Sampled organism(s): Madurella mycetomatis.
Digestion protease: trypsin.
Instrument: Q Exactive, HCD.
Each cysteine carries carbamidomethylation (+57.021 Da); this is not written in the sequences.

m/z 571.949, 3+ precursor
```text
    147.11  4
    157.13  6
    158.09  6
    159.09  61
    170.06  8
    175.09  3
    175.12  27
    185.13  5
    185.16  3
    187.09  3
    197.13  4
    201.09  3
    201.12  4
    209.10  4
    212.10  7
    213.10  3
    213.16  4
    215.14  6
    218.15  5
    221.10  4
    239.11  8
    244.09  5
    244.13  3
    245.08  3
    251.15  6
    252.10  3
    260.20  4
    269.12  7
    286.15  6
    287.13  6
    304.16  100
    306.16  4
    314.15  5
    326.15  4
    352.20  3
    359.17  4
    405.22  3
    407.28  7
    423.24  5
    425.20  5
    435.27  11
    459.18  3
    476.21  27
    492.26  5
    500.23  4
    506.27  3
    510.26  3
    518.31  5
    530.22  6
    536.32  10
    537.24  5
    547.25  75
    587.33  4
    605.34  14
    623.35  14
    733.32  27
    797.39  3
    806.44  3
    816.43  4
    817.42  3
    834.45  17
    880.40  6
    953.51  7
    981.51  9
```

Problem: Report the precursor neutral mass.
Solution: 1712.825 Da; that is (m/z − 1.00728) times 3.

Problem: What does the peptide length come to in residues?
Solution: Residue count: 15.

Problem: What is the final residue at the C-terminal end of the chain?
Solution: R = arginine.

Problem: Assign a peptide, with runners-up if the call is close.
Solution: LAIHTSPNFWAGDER [0.99]

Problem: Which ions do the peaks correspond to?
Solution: 304.16 y_2, 547.25 y_5, 159.09 imm W, 476.21 y_4, 733.32 y_6, 175.12 y_1, 834.45 b_8, 623.35 b_6, 605.34 b_6-H2O, 435.27 b_4, 536.32 b_5, 981.51 b_9, 239.11 internal-HT, 953.51 a_9, 212.10 internal-PN, 407.28 a_4, 287.13 y_2-NH3, 157.13 a_2, 158.09 y_1-NH3, 286.15 y_2-H2O, 880.40 y_7, 251.15 internal-IH, 530.22 y_5-NH3, 244.09 internal-AGD, 185.13 b_2, 537.24 y_9-H2O++, 423.24 internal-AIHT, 518.31 b_5-H2O, 816.43 b_8-H2O, 221.10 internal-HT-H2O, 326.15 internal-HTS, 459.18 y_4-NH3, 245.08 internal-DE, 817.42 b_8-NH3, 352.20 internal-IHT

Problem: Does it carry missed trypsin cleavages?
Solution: No site was missed.